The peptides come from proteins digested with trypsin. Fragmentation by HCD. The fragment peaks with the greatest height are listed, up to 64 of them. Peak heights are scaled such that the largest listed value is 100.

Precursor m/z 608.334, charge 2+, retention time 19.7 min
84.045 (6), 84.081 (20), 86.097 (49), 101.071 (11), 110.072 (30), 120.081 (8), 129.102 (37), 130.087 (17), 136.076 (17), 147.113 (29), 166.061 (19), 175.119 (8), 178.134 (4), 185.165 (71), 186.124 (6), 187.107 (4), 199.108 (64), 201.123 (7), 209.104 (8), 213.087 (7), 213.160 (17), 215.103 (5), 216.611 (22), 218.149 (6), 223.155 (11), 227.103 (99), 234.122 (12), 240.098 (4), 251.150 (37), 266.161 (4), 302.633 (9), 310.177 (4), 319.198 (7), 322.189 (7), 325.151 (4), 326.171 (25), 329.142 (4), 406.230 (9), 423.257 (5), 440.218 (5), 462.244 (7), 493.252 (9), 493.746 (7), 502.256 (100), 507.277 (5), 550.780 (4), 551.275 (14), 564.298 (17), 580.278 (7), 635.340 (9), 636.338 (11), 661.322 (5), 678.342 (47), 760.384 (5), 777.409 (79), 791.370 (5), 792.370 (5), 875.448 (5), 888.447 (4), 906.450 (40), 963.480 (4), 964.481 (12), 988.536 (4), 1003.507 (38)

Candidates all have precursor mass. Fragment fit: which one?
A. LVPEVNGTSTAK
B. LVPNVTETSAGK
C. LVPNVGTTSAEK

A, which is LVPEVNGTSTAK.

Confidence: firm
Peaks accounted for: 502.256: y10++ | 227.103: int PE | 777.409: y8+ | 185.165: a2+ | 199.108: int PE-CO | 86.097: immonium L/I | 678.342: y7+ | 906.450: y9+ | 1003.507: y10+ | 129.102: y1-H2O+ | 147.113: y1+ | 326.171: int VPE | 84.081: immonium K-NH3 | 130.087: y1-NH3+ | 213.160: b2+ | 564.298: y6+ | 635.340: b6-NH3+ | 406.230: y4+ | 493.252: y10-H2O++ | 201.123: y2-NH3+ | 493.746: y10-NH3++ | 319.198: y3+ | 84.045: immonium E-H2O | 218.149: y2+ | 760.384: y8-NH3+ | 507.277: y5+ | 888.447: y9-H2O+